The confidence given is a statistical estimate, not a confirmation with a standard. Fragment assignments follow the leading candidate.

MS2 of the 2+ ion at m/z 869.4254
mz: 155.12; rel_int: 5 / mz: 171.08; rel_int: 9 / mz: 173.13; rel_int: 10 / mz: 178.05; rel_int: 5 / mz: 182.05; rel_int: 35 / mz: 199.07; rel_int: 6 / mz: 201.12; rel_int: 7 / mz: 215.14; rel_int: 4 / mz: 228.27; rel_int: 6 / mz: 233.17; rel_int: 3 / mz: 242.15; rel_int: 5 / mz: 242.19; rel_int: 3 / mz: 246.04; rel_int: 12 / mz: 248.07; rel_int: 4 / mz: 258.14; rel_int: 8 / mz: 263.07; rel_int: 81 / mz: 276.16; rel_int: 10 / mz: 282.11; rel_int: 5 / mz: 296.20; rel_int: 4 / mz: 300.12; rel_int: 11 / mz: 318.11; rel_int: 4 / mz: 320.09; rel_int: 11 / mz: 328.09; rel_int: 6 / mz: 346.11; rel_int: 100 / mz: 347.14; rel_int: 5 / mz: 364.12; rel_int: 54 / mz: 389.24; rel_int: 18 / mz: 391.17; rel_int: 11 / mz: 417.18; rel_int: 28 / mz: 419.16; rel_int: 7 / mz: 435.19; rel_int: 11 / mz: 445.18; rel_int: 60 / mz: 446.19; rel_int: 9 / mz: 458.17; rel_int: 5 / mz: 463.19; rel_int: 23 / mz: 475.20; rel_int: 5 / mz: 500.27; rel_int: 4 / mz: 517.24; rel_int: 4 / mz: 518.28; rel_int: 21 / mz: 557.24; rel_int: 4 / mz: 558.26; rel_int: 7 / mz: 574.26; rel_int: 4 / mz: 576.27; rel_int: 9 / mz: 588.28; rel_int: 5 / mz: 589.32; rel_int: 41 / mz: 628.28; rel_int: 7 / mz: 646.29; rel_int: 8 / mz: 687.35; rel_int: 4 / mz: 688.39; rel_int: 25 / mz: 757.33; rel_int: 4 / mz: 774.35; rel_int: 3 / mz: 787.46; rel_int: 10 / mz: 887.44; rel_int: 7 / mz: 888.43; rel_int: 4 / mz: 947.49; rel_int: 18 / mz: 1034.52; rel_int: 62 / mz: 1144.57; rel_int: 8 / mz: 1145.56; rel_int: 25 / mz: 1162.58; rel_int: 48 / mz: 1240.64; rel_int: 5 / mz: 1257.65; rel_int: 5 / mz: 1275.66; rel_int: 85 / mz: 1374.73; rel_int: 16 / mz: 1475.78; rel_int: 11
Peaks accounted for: TV-CO internal = 173.13; b2-CH4SO = 199.07; TV internal = 201.12; LQ internal = 242.15; SC(+57.02) internal = 248.07; y2-H2O = 258.14; b2 = 263.07; y2 = 276.16; b3-CH4SO = 300.12; b3-H2O = 346.11; SC(+57.02)V internal = 347.14; b3 = 364.12; y3 = 389.24; a4 = 435.19; b4-H2O = 445.18; b4 = 463.19; QSC(+57.02)V internal = 475.20; y4-H2O = 500.27; y4 = 518.28; b5-H2O = 558.26; b5 = 576.27; y5 = 589.32; y6 = 688.39; y7 = 787.46; y8 = 947.49; y9 = 1034.52; y10-H2O = 1144.57; y10-NH3 = 1145.56; y10 = 1162.58; y11-H2O = 1257.65; y11 = 1275.66; y12 = 1374.73; y13 = 1475.78
Peptide call: DM(+15.99)TVLQSC(+57.02)VVAELEK
Confidence in the match: 0.99
Other possibilities: none
Error: +2.2 ppm

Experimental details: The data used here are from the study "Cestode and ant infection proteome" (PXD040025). Taxonomy: Temnothorax nylanderi. The proteins had been digested by trypsin. The instrument was Q Exactive HF, and the fragmentation method was HCD.